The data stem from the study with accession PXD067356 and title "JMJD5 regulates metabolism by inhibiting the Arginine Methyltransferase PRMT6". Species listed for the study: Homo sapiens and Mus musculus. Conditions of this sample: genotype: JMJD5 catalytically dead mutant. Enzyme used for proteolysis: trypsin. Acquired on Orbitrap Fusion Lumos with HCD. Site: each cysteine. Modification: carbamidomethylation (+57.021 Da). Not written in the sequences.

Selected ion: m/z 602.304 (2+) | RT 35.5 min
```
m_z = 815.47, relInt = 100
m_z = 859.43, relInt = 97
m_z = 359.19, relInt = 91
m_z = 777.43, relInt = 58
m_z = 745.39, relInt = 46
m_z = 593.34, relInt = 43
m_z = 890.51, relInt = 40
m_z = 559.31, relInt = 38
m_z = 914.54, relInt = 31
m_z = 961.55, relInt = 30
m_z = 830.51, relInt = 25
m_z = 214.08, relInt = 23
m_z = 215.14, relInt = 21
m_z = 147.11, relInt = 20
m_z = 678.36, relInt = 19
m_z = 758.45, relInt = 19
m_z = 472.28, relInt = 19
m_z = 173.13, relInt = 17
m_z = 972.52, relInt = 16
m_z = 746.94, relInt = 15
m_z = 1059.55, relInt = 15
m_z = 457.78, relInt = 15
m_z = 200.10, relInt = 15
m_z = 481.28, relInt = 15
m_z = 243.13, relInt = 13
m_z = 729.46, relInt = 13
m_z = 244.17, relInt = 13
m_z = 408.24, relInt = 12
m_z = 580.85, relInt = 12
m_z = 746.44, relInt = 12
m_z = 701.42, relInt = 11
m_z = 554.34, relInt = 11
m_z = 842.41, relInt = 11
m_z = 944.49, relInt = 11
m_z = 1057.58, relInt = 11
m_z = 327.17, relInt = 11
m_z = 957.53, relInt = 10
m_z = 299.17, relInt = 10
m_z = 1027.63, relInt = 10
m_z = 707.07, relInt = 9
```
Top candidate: GSSINWSLPDK (secure)
Mods: none
Elemental formula: C53H82N14O18
Theoretical neutral mass: 1202.5932 Da
Matched intensity: 38%
Bonds covered: 8 of 10
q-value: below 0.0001
Observed mass: 1202.593 Da
Fragment matches:
```
m_z = 815.47, relInt = 100, annotation = n/a
m_z = 859.43, relInt = 97, annotation = y7
m_z = 359.19, relInt = 91, annotation = y3
m_z = 777.43, relInt = 58, annotation = n/a
m_z = 745.39, relInt = 46, annotation = y6
m_z = 593.34, relInt = 43, annotation = n/a
m_z = 890.51, relInt = 40, annotation = n/a
m_z = 559.31, relInt = 38, annotation = y5
m_z = 914.54, relInt = 31, annotation = n/a
m_z = 961.55, relInt = 30, annotation = n/a
m_z = 830.51, relInt = 25, annotation = n/a
m_z = 214.08, relInt = 23, annotation = b3-18
m_z = 215.14, relInt = 21, annotation = n/a
m_z = 147.11, relInt = 20, annotation = y1
m_z = 678.36, relInt = 19, annotation = n/a
m_z = 758.45, relInt = 19, annotation = n/a
m_z = 472.28, relInt = 19, annotation = y4
m_z = 173.13, relInt = 17, annotation = n/a
m_z = 972.52, relInt = 16, annotation = y8
m_z = 746.94, relInt = 15, annotation = n/a
m_z = 1059.55, relInt = 15, annotation = y9
m_z = 457.78, relInt = 15, annotation = n/a
m_z = 200.10, relInt = 15, annotation = n/a
m_z = 481.28, relInt = 15, annotation = n/a
m_z = 243.13, relInt = 13, annotation = n/a
m_z = 729.46, relInt = 13, annotation = n/a
m_z = 244.17, relInt = 13, annotation = n/a
m_z = 408.24, relInt = 12, annotation = n/a
m_z = 580.85, relInt = 12, annotation = n/a
m_z = 746.44, relInt = 12, annotation = n/a
m_z = 701.42, relInt = 11, annotation = n/a
m_z = 554.34, relInt = 11, annotation = n/a
m_z = 842.41, relInt = 11, annotation = y7-17
m_z = 944.49, relInt = 11, annotation = n/a
m_z = 1057.58, relInt = 11, annotation = n/a
m_z = 327.17, relInt = 11, annotation = b4-18
m_z = 957.53, relInt = 10, annotation = n/a
m_z = 299.17, relInt = 10, annotation = n/a
m_z = 1027.63, relInt = 10, annotation = n/a
m_z = 707.07, relInt = 9, annotation = n/a
```
Probably mixed in: AQIHDLVLVGGSTRIPK/3 at m/z 602.02, with b2 at 200.10 | y2 at 244.17 | b6 at 678.36 | y7 at 758.45 | b7 at 777.43 | y8 at 815.47 | b8 at 890.51 | y9 at 914.54 | y10 at 1027.63